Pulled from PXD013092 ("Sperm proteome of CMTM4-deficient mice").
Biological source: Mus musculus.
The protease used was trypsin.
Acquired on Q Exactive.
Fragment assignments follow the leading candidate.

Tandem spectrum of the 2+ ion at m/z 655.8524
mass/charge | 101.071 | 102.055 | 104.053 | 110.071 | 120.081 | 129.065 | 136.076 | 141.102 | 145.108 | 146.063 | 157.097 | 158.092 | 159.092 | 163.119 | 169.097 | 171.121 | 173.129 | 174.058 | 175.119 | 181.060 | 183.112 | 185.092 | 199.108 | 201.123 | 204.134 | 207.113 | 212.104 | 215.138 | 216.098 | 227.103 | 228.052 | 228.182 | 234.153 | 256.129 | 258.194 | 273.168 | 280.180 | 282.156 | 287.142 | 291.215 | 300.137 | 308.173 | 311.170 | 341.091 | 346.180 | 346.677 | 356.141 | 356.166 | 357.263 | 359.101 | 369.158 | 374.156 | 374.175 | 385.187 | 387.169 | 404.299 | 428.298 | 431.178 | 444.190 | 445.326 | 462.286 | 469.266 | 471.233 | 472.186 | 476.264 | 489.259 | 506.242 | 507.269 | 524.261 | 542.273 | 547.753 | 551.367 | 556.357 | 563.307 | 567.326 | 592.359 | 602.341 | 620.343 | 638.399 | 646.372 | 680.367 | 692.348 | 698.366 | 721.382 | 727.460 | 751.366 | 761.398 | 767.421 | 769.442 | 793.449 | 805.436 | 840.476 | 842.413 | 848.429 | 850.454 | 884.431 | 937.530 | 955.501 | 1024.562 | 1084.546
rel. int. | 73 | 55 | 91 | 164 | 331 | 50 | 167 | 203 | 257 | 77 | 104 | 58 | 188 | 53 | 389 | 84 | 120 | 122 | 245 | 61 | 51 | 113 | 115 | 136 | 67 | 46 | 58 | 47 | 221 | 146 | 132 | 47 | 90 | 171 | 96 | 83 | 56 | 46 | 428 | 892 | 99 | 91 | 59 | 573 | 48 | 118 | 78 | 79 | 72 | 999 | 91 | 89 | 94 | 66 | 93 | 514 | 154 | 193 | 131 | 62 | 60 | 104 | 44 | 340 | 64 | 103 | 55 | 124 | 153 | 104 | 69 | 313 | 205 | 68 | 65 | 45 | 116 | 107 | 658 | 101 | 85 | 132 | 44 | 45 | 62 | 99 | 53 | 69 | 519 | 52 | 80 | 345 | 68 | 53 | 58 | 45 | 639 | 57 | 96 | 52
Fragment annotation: 291.215: y1, 404.299: y2, 551.367: y3, 638.399: y4, 769.442: y5, 840.476: y6, 937.530: y7, 469.266: y7²⁺, 1024.562: y8, 174.058: b1, 287.142: b2, 374.175: b3, 356.166: b3-H2O, 146.063: a1, 346.180: a3, 256.129: internal SPA, 300.137: internal PAM, 387.169: internal SPAM, 104.053: M immonium, 120.081: F immonium, 145.108: whole tag
Rank 1: [Acetyl]-MLSPAMSFLK[iTRAQ4plex]
Estimated confidence: 0.99
Theoretical neutral mass: 1309.6896 Da
Intensity explained: 39%
Cleavages seen: 9 of 9
Order taken from the database: none